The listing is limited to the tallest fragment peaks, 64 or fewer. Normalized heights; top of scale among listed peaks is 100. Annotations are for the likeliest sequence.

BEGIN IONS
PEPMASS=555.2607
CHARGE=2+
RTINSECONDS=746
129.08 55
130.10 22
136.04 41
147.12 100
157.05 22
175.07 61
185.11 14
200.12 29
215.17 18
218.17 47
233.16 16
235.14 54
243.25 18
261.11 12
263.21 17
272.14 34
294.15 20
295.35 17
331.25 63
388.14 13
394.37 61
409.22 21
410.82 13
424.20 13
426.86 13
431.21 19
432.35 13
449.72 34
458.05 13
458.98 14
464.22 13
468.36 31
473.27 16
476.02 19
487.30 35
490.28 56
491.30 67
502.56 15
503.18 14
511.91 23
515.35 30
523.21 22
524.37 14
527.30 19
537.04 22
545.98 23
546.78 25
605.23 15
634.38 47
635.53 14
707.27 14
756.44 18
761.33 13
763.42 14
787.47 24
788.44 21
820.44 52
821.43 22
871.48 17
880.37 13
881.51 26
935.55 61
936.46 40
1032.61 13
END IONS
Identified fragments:
  218.17 y2
  331.25 y3
  487.30 y5
  634.38 y6
  763.42 y7
  820.44 y8
  410.82 y8++
  935.55 y9
  468.36 y9++
  511.91 y10++
  175.07 b2
  129.08 y1-H2O
  200.12 y2-H2O
  157.05 b2-H2O
  272.14 b3-H2O
  605.23 b6-H2O
  761.33 b8-H2O
  147.12 y1 or a2
  635.53 y6 M+1
  821.43 y8 M+1
  936.46 y9 M+1
Candidate: SSDGEM(ox)GVLAK (prob. 0.99)
Theoretical neutral mass: 1108.5070 Da
Mass error: -0.2 ppm
Explained intensity: 45%
Cleavages seen: 8 of 10
Measured neutral mass: 1108.507 Da
Order not shown by the fragments: G7-V8, A10-K11

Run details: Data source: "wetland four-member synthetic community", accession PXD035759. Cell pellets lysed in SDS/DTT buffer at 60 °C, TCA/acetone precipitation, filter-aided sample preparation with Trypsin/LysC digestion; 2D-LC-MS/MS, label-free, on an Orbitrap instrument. The sample: organism: Ruminiclostridium cellulolyticum + Desulfovibrio vulgaris + Methanospirillum hungatei + Methanosaeta concilii; strain: H10 + Hildenborough + JF-1 + GP6; material: cells (quad-culture cell pellet); medium: modified VM medium with 10 g/L cellulose. The protease here was trypsin. Instrument used: LTQ Orbitrap Elite. Fragmentation used: HCD. The fragment scans are low resolution (about ±0.5 m/z).